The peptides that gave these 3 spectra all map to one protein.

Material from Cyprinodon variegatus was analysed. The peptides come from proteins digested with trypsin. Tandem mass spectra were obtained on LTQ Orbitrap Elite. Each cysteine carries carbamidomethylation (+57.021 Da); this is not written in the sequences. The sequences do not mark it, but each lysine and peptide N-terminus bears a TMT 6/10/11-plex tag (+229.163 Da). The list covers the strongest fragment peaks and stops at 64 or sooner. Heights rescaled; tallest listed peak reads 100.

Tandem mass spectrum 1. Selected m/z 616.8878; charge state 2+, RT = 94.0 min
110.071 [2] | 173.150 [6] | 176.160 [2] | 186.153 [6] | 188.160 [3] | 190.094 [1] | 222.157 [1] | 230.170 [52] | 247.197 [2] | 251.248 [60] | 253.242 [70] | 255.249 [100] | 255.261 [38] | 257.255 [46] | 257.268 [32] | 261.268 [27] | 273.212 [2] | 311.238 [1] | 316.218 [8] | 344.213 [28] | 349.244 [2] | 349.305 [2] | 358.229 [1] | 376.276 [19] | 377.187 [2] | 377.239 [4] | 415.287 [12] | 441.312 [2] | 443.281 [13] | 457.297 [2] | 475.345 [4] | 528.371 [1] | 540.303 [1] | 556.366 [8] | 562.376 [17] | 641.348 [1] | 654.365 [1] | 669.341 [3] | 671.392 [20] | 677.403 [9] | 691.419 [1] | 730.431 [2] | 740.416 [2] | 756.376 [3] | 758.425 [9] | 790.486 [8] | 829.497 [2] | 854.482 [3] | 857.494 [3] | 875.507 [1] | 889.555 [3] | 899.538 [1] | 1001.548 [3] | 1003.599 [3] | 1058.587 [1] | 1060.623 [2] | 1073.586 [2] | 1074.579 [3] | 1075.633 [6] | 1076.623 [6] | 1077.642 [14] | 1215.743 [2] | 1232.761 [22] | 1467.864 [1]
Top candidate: NVLDSVK
Estimated confidence: very high, 99%
Interpreted peaks: [(230.17, "cleaved tag"), (316.22, "a1"), (344.21, "b1"), (376.28, "y1"), (415.29, "a2"), (443.28, "b2"), (475.35, "y2"), (528.37, "a3"), (556.37, "b3"), (562.38, "y3"), (654.37, "b4-NH3"), (671.39, "b4"), (677.40, "y4"), (730.43, "a5"), (740.42, "b5-H2O"), (758.43, "b5"), (790.49, "y5"), (829.50, "a6"), (857.49, "b6"), (889.56, "y6"), (1232.76, "p")]

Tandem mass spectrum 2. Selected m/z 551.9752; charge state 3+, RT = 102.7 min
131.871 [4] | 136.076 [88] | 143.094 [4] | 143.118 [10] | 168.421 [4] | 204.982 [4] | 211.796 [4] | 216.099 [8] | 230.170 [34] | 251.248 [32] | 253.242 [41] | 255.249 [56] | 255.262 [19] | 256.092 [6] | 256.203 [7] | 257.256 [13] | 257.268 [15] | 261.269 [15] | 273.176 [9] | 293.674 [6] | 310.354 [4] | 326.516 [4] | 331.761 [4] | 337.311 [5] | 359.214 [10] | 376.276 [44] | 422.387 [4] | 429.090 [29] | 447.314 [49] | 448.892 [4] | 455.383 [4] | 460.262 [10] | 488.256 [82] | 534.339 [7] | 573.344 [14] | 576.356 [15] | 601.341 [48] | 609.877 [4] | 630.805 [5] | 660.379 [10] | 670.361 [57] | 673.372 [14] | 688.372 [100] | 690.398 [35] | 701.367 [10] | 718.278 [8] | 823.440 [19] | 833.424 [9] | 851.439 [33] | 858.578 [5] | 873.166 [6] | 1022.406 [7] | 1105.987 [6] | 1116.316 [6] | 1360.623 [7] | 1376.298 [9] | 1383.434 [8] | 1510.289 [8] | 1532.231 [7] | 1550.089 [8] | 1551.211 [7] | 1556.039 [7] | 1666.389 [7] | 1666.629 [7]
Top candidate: EEISYINEAK
Estimated confidence: very high, 99%
Interpreted peaks: [(136.08, "imm. Y"), (230.17, "cleaved tag"), (359.21, "b1"), (376.28, "y1"), (447.31, "y2"), (460.26, "a2"), (488.26, "b2"), (573.34, "a3"), (576.36, "y3"), (601.34, "b3"), (660.38, "a4"), (670.36, "b4-H2O"), (673.37, "y4-NH3"), (688.37, "b4"), (690.40, "y4"), (823.44, "a5"), (833.42, "b5-H2O"), (851.44, "b5")]

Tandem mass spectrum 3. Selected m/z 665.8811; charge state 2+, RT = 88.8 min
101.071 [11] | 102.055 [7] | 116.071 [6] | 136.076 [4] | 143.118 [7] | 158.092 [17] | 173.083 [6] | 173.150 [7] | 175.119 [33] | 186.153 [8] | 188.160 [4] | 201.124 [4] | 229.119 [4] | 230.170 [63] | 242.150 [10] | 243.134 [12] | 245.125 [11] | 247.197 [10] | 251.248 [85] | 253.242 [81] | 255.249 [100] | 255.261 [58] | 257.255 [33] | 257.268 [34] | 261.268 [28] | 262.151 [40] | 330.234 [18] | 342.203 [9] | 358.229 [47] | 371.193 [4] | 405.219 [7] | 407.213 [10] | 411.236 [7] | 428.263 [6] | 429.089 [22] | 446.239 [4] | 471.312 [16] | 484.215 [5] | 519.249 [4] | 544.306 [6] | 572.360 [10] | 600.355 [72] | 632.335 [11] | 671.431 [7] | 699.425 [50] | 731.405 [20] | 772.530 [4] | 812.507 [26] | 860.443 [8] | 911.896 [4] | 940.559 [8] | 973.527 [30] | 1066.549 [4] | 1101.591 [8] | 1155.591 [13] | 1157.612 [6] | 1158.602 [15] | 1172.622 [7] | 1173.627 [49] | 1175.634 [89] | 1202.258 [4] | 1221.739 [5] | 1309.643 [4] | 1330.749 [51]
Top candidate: QIEVLQESR
Estimated confidence: very high, 99%
Interpreted peaks: [(101.07, "imm. Q"), (102.06, "imm. E"), (158.09, "y1-NH3"), (175.12, "y1"), (230.17, "cleaved tag"), (245.13, "y2-NH3"), (262.15, "y2"), (330.23, "a1"), (342.20, "int(IEV)"), (358.23, "b1"), (371.19, "int(LQE)"), (471.31, "b2"), (519.25, "y4"), (572.36, "a3"), (600.36, "b3"), (632.34, "y5"), (671.43, "a4"), (699.43, "b4"), (731.41, "y6"), (812.51, "b5"), (860.44, "y7"), (940.56, "b6"), (973.53, "y8"), (1330.75, "p")]

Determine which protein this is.
Tubulin-specific chaperone A (A0A3Q2E4L6).

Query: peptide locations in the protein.
EEISYINEAK (22-31), QIEVLQESR (53-61), NVLDSVK (99-105).

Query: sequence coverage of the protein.
The protein has 108 residues and they cover 26 of them (24%).